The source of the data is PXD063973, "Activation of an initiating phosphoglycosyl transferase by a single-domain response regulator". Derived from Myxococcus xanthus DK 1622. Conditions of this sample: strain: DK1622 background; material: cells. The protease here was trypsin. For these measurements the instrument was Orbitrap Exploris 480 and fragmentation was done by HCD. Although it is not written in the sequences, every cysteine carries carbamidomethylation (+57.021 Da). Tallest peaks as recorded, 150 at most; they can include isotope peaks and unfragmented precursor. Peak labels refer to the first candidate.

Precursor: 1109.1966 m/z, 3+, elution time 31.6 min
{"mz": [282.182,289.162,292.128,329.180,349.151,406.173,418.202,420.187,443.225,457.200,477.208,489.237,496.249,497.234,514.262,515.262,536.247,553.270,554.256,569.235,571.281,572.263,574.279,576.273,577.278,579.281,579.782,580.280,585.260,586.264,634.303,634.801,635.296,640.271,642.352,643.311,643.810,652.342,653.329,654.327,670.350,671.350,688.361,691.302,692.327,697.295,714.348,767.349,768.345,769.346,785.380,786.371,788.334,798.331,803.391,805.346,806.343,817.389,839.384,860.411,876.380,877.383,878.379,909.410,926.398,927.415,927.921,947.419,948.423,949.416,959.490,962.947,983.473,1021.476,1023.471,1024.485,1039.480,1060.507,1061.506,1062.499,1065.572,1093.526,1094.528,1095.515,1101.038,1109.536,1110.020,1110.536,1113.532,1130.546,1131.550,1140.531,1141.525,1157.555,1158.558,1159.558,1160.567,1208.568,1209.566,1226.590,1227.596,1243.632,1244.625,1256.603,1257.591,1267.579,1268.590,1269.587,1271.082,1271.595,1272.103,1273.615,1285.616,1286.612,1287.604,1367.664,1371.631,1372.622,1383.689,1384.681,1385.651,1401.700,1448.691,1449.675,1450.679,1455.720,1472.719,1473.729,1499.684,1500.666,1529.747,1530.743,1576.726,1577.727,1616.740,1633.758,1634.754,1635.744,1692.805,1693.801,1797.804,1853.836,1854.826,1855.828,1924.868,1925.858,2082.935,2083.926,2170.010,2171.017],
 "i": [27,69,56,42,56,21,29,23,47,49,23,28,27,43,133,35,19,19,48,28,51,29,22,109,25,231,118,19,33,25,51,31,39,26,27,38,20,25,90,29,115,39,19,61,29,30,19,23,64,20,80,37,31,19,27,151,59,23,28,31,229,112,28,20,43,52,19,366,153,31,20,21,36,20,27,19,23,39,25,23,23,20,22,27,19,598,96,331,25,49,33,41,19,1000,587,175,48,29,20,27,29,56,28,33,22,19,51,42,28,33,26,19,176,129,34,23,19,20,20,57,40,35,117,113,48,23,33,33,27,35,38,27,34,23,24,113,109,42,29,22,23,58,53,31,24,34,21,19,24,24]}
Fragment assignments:
mz,ion
289.162,y2 +NR
418.202,y3 +E
489.237,y4 +A
576.273,y5 +S
691.302,y6 +D
805.346,y7 +N
876.380,y8 +A
947.419,y9 +A
1060.507,y10 +I
1157.555,y11 +P
579.281,y11^2
1285.616,y12 +Q
643.311,y12^2
1448.691,y13 +Y
1576.726,y14 +Q
1633.758,y15 +G
817.389,y15^2
1853.836,y17 +GY
927.415,y17^2
1924.868,y18 +A
962.947,y18^2
2082.935,y20 +SA
1271.082,y24^2
329.180,b3 +SLQ
443.225,b4 +N
514.262,b5 +A
571.281,b6 +G
670.350,b7 +V
785.380,b8 +D
983.473,b10 +PT
1130.546,b11 +F
1243.632,b12 +L
1401.700,b14 +SA
1472.719,b15 +A
1529.747,b16 +G
1692.805,b17 +Y
1140.531,y11-NH3
1267.579,y12-H2O
1268.590,y12-NH3
634.303,y12-H2O^2
1616.740,y15-NH3
496.249,b5-H2O
497.234,b5-NH3
553.270,b6-H2O
554.256,b6-NH3
652.342,b7-H2O
653.329,b7-NH3
768.345,b8-NH3
1113.532,b11-NH3
1226.590,b12-NH3
1383.689,b14-H2O
1384.681,b14-NH3
1455.720,b15-NH3
642.352,a7
282.182,internal-PIA
292.128,internal-QY
349.151,internal-YGQ
406.173,internal-GYGQ
420.187,internal-QYQ
477.208,internal-GQYQ
515.262,b5+i
577.278,y5+i
579.782,y11^2+i
580.280,y11^2+2i
634.801,y12-H2O^2+i
643.810,y12^2+i
654.327,b7-NH3+i
671.350,b7+i
769.346,b8-NH3+i
806.343,y7+i
877.383,y8+i
878.379,y8+2i
927.921,y17^2+i
948.423,y9+i
1061.506,y10+i
1131.550,b11+i
1141.525,y11-NH3+i
1158.558,y11+i
1159.558,y11+2i
1160.567,y11+3i
1227.596,b12-NH3+i
1244.625,b12+i
1269.587,y12-NH3+i
1286.612,y12+i
1287.604,y12+2i
1473.729,b15+i
1530.743,b16+i
1577.727,y14+i
1634.754,y15+i
1635.744,y15+2i
1693.801,b17+i
1854.826,y17+i
1855.828,y17+2i
1925.858,y18+i
2083.926,y20+i
Candidates, best first: {"SLQNAGVDPTFLSAAGYGQYQPIAANDSAENR": 0.99}
Modifications: none; Chemical formula: C143H217N41O51; Source protein: Chemotaxis protein MotB (MXAN_0855, Q1DE07)